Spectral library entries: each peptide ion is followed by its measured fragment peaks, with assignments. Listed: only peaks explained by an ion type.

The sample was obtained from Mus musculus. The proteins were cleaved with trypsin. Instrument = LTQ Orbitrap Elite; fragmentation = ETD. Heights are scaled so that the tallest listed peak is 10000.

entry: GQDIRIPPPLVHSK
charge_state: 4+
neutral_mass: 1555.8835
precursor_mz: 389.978
ms2:
- [131.093, 1103, "z1+"]
- [147.112, 429, "y1+"]
- [203.114, 6913, "c2+"]
- [218.126, 7362, "z2+"]
- [234.145, 2013, "y2+"]
- [318.139, 3467, "c3+"]
- [355.184, 7613, "z3+"]
- [431.225, 6404, "c4+"]
- [452.603, 713, "z12+++"]
- [452.935, 716, "z12+++ isotope"]
- [454.252, 3469, "z4+"]
- [470.268, 470, "y4+"]
- [486.292, 2490, "z9++"]
- [495.289, 2757, "z13+++"]
- [496.287, 8746, "c9++"]
- [552.830, 4717, "c10++"]
- [564.343, 6598, "z10++"]
- [567.336, 5752, "z5+"]
- [587.322, 1914, "c5+"]
- [602.363, 7540, "c11++"]
- [620.885, 3653, "z11++"]
- [670.892, 10000, "c12++"]
- [678.399, 8867, "z12++"]
- [714.409, 5332, "c13++"]
- [742.429, 810, "z13++"]
- [971.587, 555, "z9+"]
- [972.580, 820, "z9+H+"]
- [991.571, 1049, "c9+"]
- [1104.649, 795, "c10+"]
- [1128.684, 2219, "z10+H+"]
- [1241.767, 1059, "z11+H+"]
- [1242.765, 1147, "z11+H+ isotope"]
- [1356.796, 2828, "z12+H+"]
- [1357.796, 3004, "z12+H+ isotope"]
Assignment confidence: 99%